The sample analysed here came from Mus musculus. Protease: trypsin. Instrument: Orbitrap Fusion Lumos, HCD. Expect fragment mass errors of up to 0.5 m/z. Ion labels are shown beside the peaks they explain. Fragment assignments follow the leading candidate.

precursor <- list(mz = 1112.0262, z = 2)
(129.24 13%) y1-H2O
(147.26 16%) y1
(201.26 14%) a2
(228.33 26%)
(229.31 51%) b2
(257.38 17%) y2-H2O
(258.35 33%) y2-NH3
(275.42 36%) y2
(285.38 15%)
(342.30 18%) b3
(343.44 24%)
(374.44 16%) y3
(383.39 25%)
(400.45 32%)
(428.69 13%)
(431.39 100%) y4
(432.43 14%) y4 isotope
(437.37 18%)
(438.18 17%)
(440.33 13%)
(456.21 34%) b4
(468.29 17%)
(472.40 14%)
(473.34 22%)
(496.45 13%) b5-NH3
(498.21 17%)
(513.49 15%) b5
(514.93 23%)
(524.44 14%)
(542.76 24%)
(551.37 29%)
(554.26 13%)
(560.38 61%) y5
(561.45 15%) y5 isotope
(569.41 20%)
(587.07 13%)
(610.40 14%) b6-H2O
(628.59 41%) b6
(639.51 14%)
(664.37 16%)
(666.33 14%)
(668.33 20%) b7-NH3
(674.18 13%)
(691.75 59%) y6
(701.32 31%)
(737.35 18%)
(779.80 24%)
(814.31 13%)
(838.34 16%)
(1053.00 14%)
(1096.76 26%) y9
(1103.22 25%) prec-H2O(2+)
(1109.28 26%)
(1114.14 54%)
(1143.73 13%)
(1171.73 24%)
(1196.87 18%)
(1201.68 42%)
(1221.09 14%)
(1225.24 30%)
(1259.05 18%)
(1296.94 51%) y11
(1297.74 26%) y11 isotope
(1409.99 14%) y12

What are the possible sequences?
IDINGDGELSLEEFMEGVQK
Match probability: 0.99
Competing matches: none

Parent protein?
Guanylyl cyclase-activating protein 1 (Guca1a, P43081), residues 143 to 162.

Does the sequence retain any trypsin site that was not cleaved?
None were missed.